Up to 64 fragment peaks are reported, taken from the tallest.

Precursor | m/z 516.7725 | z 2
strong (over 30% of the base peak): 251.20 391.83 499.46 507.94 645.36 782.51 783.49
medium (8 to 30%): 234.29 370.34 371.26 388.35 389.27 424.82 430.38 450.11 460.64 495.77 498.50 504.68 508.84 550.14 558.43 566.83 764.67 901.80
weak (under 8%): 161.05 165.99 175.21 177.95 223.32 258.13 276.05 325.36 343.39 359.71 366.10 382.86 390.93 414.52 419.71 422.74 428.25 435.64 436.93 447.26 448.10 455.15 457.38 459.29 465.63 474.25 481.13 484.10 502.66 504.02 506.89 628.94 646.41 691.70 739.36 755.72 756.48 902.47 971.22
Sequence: LHHSQSPAR, 99%
Modifications: none; Elemental formula: C43H69N17O13; Precursor mass error: +4.2 ppm; Bonds covered: 7 of 8; From protein: Epidermal growth factor receptor kinase substrate 8-like protein 1 (EPS8L1, Q8TE68); Residues: 540-548; Protein's organism: Homo sapiens; Measured neutral mass: 1031.530 Da; Residues whose order the peaks leave open: P7-A8
Fragment assignments:
m/z 175.21: y1
m/z 343.39: y3
m/z 430.38: y4
m/z 558.43: y5
m/z 645.36: y6
m/z 782.51: y7
m/z 391.83: y7^2
m/z 460.64: y8^2
m/z 251.20: b2
m/z 388.35: b3
m/z 325.36: y3-H2O
m/z 902.47: y8-NH3
m/z 370.34: b3-H2O
m/z 457.38: b4-H2O
m/z 223.32: a2
m/z 507.94: precursor-H2O^2
m/z 646.41: y6 13C
m/z 783.49: y7 13C

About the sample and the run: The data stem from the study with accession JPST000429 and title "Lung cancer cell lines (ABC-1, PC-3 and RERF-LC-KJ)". Derived from Homo sapiens. The protein sample was treated with trypsin for digestion. Acquired on LTQ Orbitrap with CID. Fragments were measured at unit resolution, so match them within 0.5 m/z.